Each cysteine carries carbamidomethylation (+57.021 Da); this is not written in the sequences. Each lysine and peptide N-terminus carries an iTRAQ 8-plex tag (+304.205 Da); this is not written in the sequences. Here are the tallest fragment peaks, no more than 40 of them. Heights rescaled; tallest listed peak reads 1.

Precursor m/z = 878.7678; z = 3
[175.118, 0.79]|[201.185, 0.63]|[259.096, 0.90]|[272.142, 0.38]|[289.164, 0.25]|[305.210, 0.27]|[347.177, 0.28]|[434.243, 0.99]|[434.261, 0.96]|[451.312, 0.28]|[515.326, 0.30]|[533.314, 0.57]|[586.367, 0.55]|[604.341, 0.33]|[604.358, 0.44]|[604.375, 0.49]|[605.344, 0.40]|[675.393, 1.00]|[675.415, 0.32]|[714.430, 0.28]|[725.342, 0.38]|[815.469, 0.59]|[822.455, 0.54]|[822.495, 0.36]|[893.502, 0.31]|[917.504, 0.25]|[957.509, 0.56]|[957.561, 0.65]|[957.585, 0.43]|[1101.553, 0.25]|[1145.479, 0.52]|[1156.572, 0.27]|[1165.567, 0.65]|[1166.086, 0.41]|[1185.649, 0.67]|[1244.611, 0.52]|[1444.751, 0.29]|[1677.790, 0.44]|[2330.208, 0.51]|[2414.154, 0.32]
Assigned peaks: b4 at 675.393; b1 at 434.261; y1 at 175.118; y11 at 1185.649; y9 at 957.561; y7 at 815.469; b2 at 533.314; y5 at 586.367; b5 at 822.455; b13 at 1677.790; b3 at 604.358; y2-NH3 at 272.142; y14-NH3²⁺ at 725.342; b6 at 893.502; y4 at 515.326; y6 at 714.430; whole tag at 305.210; y2 at 289.164
Likeliest peptide: EVAAFAQFGSDLDAATQALLNR with a sodium ion in place of a proton (+21.982 Da) (unlocalised)
Confidence: 0.90
Other possibilities: none found
Neutral mass: 2633.282 Da

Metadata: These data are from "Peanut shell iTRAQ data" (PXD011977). Source species: Arachis hypogaea. Recorded for this sample: run type: fraction series; material: shell; extract: high-pH reversed-phase peptide fraction; itraq channels: mixed treatment conditions. The protease here was trypsin. Instrument | TripleTOF 5600.